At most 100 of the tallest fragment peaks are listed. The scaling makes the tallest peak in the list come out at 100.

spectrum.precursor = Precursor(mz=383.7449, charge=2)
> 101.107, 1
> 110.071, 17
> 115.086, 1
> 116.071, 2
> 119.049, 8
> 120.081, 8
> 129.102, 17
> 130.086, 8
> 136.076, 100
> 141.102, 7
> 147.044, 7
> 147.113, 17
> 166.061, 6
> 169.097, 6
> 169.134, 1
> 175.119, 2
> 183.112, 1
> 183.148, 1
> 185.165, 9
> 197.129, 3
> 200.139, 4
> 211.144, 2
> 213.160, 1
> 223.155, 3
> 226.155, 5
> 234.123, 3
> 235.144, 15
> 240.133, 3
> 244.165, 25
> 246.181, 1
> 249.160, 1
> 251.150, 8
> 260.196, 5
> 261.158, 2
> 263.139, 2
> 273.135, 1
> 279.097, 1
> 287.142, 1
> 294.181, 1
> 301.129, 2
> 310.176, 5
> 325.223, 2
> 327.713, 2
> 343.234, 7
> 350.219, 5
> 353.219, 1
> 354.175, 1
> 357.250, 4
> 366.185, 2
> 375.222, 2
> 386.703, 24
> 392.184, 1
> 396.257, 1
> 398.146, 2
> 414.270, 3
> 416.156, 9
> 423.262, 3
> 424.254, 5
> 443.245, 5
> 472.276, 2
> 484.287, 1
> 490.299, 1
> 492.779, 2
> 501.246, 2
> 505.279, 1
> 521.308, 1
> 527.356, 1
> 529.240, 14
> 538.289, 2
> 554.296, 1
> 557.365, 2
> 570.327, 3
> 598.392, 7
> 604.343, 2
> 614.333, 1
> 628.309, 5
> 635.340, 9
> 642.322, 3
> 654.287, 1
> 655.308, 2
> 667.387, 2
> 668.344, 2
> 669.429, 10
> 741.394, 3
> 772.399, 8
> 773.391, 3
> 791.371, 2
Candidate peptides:
1. PAALAPVK (99%)
Modified residues: none; Precursor error: +0.5 ppm; Intensity explained: 20%; Bonds covered: 7 of 7; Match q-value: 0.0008; Measured neutral mass: 765.475 Da; Order not shown by the fragments: none
Ion assignments: 147.113 [y1] | 129.102 [y1-H2O] | 669.429 [y7] | 130.086 [y1-NH3] | 141.102 [a2] | 343.234 [y3] | 598.392 [y6] | 169.097 [b2] | 424.254 [b5] | 240.133 [b3] | 414.270 [y4] | 325.223 [y3-H2O] | 353.219 [b4] | 521.308 [b6] | 101.107 [imm K] | 527.356 [y5] | 246.181 [y2]

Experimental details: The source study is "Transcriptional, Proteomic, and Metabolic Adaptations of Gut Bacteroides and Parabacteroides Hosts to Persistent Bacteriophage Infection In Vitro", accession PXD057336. Protein digestion was performed with trypsin. Mass spectrometer Orbitrap Exploris 480, fragmentation HCD.